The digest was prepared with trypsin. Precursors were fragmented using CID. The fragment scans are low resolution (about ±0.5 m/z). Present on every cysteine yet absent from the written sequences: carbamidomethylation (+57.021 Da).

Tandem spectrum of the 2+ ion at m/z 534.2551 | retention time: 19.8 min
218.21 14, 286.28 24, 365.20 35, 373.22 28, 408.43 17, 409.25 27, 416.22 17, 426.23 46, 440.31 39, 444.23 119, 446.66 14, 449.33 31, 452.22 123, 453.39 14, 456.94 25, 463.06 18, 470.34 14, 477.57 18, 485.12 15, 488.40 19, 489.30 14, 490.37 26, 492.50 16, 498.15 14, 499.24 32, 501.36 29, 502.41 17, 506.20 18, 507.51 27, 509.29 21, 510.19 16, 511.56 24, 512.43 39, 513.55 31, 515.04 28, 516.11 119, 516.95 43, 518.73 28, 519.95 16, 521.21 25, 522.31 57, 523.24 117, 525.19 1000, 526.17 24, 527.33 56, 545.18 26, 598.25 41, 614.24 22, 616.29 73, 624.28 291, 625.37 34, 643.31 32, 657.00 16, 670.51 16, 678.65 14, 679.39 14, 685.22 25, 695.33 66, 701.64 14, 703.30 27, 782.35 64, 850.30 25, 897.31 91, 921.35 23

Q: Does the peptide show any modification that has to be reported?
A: Yes, it bears oxidation on M9.

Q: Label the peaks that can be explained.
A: y3+ +M(ox)AK = 365.20; y4+ +S = 452.22; y5+ +A = 523.24; y6+ +T = 624.28; y7+ +A = 695.33; y8+ +S = 782.35; y9+ +D = 897.31; y9++ = 449.33; b3+ +GLD = 286.28; b4+ +S = 373.22; b5+ +A = 444.23; b6+ +T = 545.18; b7+ +A = 616.29; b8+ +S = 703.30; b9+ +M(ox) = 850.30; b10+ +A = 921.35; b5-H2O+ = 426.23; b6-H2O+ = 527.33; b7-H2O+ = 598.25; b8-H2O+ = 685.22; prec-H2O++ = 525.19; y4+ iso1 = 453.39; y6+ iso1 = 625.37

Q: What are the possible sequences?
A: GLDSATASM(ox)AK
Conf.: 0.99

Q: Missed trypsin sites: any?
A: No, none.

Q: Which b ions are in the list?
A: b3, b4, b5, b6, b7, b8, b9 and b10.

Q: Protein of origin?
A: Long-chain specific acyl-CoA dehydrogenase, mitochondrial (CGI_10028471, K1RDF6), residues 393 to 403; number of other genes with the same peptide: 2.